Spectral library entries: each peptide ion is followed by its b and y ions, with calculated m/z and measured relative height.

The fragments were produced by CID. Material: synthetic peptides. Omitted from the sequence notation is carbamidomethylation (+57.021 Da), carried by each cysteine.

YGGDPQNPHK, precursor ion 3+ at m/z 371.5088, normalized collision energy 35
495.27[2] (y4);
483.71[2] (b9(2+));
475.23[43] (y9(2+));
446.72[21] (y8(2+));
418.21[2] (y7(2+));
393.14[30] (b4);
381.22[1] (y3);
360.69[100] (y6(2+));
278.11[2] (b3);
221.09[5] (b2);
147.11[4] (y1)

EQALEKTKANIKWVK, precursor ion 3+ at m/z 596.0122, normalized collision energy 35
928.51[2] (b8);
858.52[12] (y7);
828.99[2] (y14(2+));
820.46[64] (b14(2+));
800.41[5] (b7);
787.48[12] (y6);
770.93[12] (b13(2+));
764.96[100] (y13(2+));
729.45[40] (y12(2+));
677.89[3] (b12(2+));
673.44[45] (y5);
672.90[36] (y11(2+));
608.38[41] (y10(2+));
571.27[3] (b5);
560.36[12] (y4);
557.30[2] (b10(2+));
544.33[14] (y9(2+));
500.28[5] (b9(2+));
493.81[5] (y8(2+));
464.76[5] (b8(2+));
442.23[2] (b4);
432.26[10] (y3);
429.76[16] (y7(2+));
400.71[2] (b7(2+));
394.24[5] (y6(2+));
329.15[2] (b3);
258.11[7] (b2);
246.18[3] (y2)

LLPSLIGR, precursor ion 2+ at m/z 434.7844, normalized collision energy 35
642.39[45] (y6);
524.34[1] (b5);
345.22[2] (y3);
321.70[100] (y6(2+));
227.18[17] (b2)

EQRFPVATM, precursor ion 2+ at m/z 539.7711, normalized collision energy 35
929.48[16] (b8);
828.44[59] (b7);
821.43[8] (y7);
757.40[43] (b6);
665.33[10] (y6);
658.33[4] (b5);
561.28[20] (b4);
518.26[47] (y5);
475.25[9] (y8(2+));
465.25[100] (b8(2+));
421.21[3] (y4);
414.21[12] (b3);
411.22[3] (y7(2+));
379.20[2] (b6(2+));
329.67[3] (b5(2+));
322.14[27] (y3);
281.14[2] (b4(2+));
258.11[4] (b2);
251.11[61] (y2)

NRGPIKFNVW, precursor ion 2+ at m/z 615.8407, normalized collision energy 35
1026.58[7] (b9);
960.53[6] (y8);
927.52[11] (b8);
903.51[1] (y7);
813.47[26] (b7);
693.37[16] (y5);
666.40[43] (b6);
565.28[7] (y4);
558.82[4] (y9(2+));
538.31[100] (b5);
513.80[54] (b9(2+));
464.26[11] (b8(2+));
425.23[2] (b4);
418.21[2] (y3);
407.24[9] (b7(2+));
333.71[2] (b6(2+));
328.17[5] (b3);
304.17[10] (y2);
271.15[15] (b2);
205.10[10] (y1)

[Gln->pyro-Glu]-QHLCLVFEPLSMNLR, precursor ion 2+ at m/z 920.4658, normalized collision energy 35
1665.81[2] (b14);
1591.83[2] (y13);
1478.75[6] (y12);
1318.72[10] (y11);
1307.65[1] (b11);
1220.61[4] (b10);
1205.63[35] (y10);
1107.53[66] (b9);
1106.57[94] (y9);
1010.48[46] (b8);
959.50[44] (y8);
881.43[21] (b7);
833.41[1] (b14(2+));
830.46[100] (y7);
734.37[62] (b6);
733.40[2] (y6);
635.30[44] (b5);
620.32[11] (y5);
533.29[5] (y4);
522.21[26] (b4);
505.74[1] (b8(2+));
402.25[3] (y3);
362.18[9] (b3)

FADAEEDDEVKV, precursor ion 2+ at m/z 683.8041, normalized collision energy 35
1249.52[3] (b11);
1219.53[6] (y11);
1148.50[77] (y10);
1121.43[100] (b10);
1033.47[33] (y9);
1022.36[19] (b9);
962.43[60] (y8);
893.32[11] (b8);
833.39[68] (y7);
778.29[10] (b7);
704.35[27] (y6);
663.26[15] (b6);
625.26[12] (b11(2+));
610.27[7] (y11(2+));
589.32[19] (y5);
574.75[6] (y10(2+));
534.22[23] (b5);
517.24[3] (y9(2+));
481.72[2] (y8(2+));
474.29[8] (y4);
417.20[2] (y7(2+));
405.18[16] (b4);
345.25[15] (y3);
334.14[36] (b3);
246.18[39] (y2);
219.11[16] (b2)

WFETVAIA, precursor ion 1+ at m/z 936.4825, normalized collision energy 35
847.43[100] (b7);
734.35[38] (b6);
663.31[29] (b5);
564.25[4] (b4);
463.20[9] (b3);
334.15[4] (b2)

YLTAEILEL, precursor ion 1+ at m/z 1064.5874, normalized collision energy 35
933.49[100] (b8);
804.45[44] (b7);
788.44[4] (y7);
691.37[42] (b6);
687.39[2] (y6);
616.36[3] (y5);
578.28[16] (b5);
487.31[2] (y4);
378.20[2] (b3)

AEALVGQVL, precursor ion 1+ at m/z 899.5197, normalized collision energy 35
768.43[100] (b8);
699.44[5] (y7);
669.36[32] (b7);
628.40[5] (y6);
541.30[3] (b6);
515.32[8] (y5);
484.28[17] (b5);
385.21[4] (b4);
272.12[1] (b3)

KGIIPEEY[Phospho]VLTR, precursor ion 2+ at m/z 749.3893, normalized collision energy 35
1369.68[5] (y11);
1323.66[3] (b11);
1312.65[1] (y10);
1222.61[2] (b10);
1199.57[12] (y9);
1109.53[1] (b9);
1086.49[100] (y8);
1010.46[1] (b8);
989.43[1] (y7);
860.39[4] (y6);
767.43[2] (b7);
731.35[13] (y5);
685.34[3] (y11(2+));
638.39[3] (b6);
600.29[3] (y9(2+));
543.75[13] (y8(2+));
488.32[1] (y4);
412.29[30] (b4);
389.25[1] (y3);
384.22[7] (b7(2+));
299.21[7] (b3)

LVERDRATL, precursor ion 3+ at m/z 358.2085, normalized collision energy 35
480.27[84] (y8(2+));
471.26[26] (b8(2+));
430.73[100] (y7(2+));
366.21[2] (y6(2+));
213.16[12] (b2);
132.10[2] (y1)

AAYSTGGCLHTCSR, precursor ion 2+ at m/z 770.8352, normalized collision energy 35
1398.59[4] (y12);
1366.55[4] (b13);
1279.52[7] (b12);
1235.53[30] (y11);
1148.49[38] (y10);
1119.49[19] (b11);
1047.45[90] (y9);
1018.44[54] (b10);
990.42[52] (y8);
933.40[20] (y7);
881.38[7] (b9);
773.37[4] (y6);
735.32[16] (y13(2+));
699.80[100] (y12(2+));
683.78[4] (b13(2+));
660.29[74] (y5);
640.26[2] (b12(2+));
618.27[67] (y11(2+));
608.27[3] (b7);
574.75[34] (y10(2+));
551.25[2] (b6);
524.23[26] (y9(2+));
523.23[74] (y4);
509.72[1] (b10(2+));
495.72[5] (y8(2+));
494.22[2] (b5);
467.21[3] (y7(2+));
422.18[25] (y3);
393.18[4] (b4);
306.14[5] (b3);
262.15[6] (y2)